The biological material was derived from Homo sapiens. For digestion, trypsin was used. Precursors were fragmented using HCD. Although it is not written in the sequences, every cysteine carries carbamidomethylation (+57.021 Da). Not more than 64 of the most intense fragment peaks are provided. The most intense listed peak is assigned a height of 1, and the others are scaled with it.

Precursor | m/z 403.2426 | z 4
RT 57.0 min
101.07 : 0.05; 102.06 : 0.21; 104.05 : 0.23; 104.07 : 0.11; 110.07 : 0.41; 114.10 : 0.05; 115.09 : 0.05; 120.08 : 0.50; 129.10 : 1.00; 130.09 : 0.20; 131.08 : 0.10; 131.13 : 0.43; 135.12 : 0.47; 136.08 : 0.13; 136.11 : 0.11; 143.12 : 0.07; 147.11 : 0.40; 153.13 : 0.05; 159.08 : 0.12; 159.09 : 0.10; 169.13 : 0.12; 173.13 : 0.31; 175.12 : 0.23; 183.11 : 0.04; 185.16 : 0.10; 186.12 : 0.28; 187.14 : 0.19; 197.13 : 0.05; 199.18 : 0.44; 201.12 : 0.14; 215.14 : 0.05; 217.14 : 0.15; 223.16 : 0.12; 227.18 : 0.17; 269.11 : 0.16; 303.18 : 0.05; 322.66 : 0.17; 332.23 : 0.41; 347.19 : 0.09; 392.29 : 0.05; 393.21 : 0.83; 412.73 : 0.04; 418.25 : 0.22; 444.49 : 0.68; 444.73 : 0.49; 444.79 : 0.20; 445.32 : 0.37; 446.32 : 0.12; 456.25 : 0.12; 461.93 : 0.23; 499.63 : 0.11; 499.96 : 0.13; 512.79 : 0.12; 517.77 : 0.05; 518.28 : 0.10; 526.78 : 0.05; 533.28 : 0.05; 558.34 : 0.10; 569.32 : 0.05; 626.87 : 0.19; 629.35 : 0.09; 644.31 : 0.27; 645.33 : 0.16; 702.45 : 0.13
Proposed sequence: LLMHGKEVGSIIGKK
Estimated confidence: confident, 99%
Modified residues: none | Molecular formula: C72H128N20O19S | Calculated mass: 1608.9385 Da | Residues whose order the peaks leave open: G5-V8, G9-S10, G13-K14
Peaks accounted for:
147.11,y1
332.23,y3
445.32,y4
223.16,y4^2
702.45,y7
558.34,y11^2
626.87,y12^2
418.25,y12^3
461.93,y13^3
499.63,y14^3
227.18,b2
526.78,b10^2
129.10,y1-H2O
130.09,y1-NH3
517.77,b10-H2O^2
199.18,a2
102.06,E immonium
104.05,M immonium
110.07,H immonium
499.96,y14^3 iso1